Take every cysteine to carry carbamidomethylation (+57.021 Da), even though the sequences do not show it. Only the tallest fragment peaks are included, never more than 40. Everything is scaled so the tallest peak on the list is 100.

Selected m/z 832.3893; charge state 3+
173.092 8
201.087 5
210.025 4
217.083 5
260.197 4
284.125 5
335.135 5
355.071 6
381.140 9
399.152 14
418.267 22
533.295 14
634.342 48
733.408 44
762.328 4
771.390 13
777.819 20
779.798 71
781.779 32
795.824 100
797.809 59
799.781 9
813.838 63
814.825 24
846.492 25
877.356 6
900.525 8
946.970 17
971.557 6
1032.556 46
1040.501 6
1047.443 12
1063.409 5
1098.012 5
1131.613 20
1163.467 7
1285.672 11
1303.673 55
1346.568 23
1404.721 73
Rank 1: EATDADGFFHTGDVGELVTDGTLK
Estimated confidence: 99%
Formula: C108H163N27O41; Monoisotopic mass: 2494.1500 Da; Error: -1.6 ppm; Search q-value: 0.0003; Neutral mass: 2494.146 Da; Residues whose order the peaks leave open: E1-A2, T3-D6, G7-F9, G12-D13, G15-E16, G21-T22, L23-K24
Fragment ions: 173.092: a2+, 201.087: b2+, 217.083: internal-TD, 260.197: y2+, 284.125: b3-H2O+, 399.152: b4-H2O+, 418.267: y4+, 533.295: y5+, 634.342: y6+, 733.408: y7+, 771.390: y15++, 846.492: y8+, 946.970: y18++, 1032.556: y10+, 1131.613: y11+, 1285.672: y13-H2O+, 1303.673: y13+, 1404.721: y14+

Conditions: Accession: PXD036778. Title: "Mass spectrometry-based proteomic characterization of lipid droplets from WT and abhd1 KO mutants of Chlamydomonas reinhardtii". Organism of origin: Chlamydomonas reinhardtii. Lipid droplets were isolated from nitrogen-starved Chlamydomonas reinhardtii wild type and two abhd1 insertional knockout mutants. Label-free proteomics compares the LD protein composition between the mutants and wild type, with three replicates each. The sample: material: isolated lipid droplets; treatment: nitrogen starvation; genotype: abhd1-1 knockout. Peptides were produced with trypsin as the protease. Acquired on Q Exactive HF.